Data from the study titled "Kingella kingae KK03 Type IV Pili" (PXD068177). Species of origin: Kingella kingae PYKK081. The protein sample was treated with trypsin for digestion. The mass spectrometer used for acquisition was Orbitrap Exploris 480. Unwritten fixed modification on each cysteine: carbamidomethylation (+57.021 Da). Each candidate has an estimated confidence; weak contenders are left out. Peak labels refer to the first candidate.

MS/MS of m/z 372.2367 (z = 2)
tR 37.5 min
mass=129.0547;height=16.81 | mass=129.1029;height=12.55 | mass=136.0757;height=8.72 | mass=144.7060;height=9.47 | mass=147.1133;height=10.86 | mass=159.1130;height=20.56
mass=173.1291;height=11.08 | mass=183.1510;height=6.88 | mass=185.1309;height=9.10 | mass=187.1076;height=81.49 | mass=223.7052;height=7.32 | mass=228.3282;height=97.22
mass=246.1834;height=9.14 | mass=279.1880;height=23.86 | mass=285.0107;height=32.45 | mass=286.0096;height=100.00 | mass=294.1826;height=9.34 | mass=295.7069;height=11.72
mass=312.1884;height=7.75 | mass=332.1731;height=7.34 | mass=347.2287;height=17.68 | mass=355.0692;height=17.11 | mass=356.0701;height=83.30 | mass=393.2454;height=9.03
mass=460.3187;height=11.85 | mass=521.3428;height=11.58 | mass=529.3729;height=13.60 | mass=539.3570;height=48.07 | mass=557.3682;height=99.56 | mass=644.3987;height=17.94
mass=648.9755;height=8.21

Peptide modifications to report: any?
No modification to report.

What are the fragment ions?
y1 +K (147.1133), y2 +V (246.1834), y3 +T (347.2287), y4 +L (460.3187), y5 +P (557.3682), y5^2 (279.1880), y6 +S (644.3987), b2 +VS (187.1076), y1-H2O (129.1029), y5-H2O (539.3570), a2 (159.1130)

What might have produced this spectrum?
VSPLTVK (confident, 99%)

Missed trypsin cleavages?
Zero.

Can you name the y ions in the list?
y1, y2, y3, y4, y5 and y6.

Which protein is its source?
DNA-binding transcriptional repressor AcrR (NCTC10529_00606, A0AAX2J1W3), residues 140 to 146.